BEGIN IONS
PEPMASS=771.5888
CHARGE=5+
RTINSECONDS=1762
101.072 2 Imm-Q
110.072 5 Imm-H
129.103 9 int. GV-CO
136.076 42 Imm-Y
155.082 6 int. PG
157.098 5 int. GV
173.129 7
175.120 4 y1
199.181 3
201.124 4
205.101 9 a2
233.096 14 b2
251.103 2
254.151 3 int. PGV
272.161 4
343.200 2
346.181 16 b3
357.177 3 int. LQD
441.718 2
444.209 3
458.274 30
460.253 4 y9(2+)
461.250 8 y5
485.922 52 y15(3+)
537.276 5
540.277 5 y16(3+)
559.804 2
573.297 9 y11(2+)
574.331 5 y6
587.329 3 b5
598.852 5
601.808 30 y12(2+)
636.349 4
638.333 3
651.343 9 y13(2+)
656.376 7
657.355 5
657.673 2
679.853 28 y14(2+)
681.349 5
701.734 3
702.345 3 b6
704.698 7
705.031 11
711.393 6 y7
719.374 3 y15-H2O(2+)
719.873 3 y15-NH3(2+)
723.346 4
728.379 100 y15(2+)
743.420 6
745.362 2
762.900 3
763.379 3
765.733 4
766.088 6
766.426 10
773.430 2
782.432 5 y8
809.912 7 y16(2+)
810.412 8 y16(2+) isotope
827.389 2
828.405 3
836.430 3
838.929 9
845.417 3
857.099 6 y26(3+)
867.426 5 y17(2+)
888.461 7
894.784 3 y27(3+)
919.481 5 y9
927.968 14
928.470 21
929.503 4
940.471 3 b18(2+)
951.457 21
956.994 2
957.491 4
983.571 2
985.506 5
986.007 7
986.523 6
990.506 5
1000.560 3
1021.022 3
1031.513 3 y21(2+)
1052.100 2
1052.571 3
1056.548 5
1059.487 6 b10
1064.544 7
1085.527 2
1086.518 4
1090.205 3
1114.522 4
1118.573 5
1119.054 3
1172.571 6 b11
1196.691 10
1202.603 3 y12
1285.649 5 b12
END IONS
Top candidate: TMLLQDGDGQILPSHSVSAGLDYPGVGPEHAHLGATGR 99%
Modifications: none | Monoisotopic mass: 3852.8853 Da | Backbone bonds with an ion: 22 of 37 | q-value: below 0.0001 | Source protein: Tryptophan synthase beta chain (trpB-2, Q72EU8) | Residues whose order the peaks leave open: T1-M2, L4-Q5, G7-Q10, P13-V17, A19-L21, P28-E29, G34-G37
Probably mixed in: SIAAGHVGGVILFDRDMDPSVR (3+, m/z 771.40): b2 (201.12); b3 (272.16); b4 (343.20); y4 (458.27); b7 (636.35)

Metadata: Species listed for the study: Nitratidesulfovibrio vulgaris str. Hildenborough and Methanococcus maripaludis S2. Sample conditions: material: whole cells; medium: CCMA medium, anaerobic, 37 °C; time: stationary phase. Enzyme: trypsin. Spectra were acquired by HCD fragmentation; the instrument was Orbitrap Exploris 480.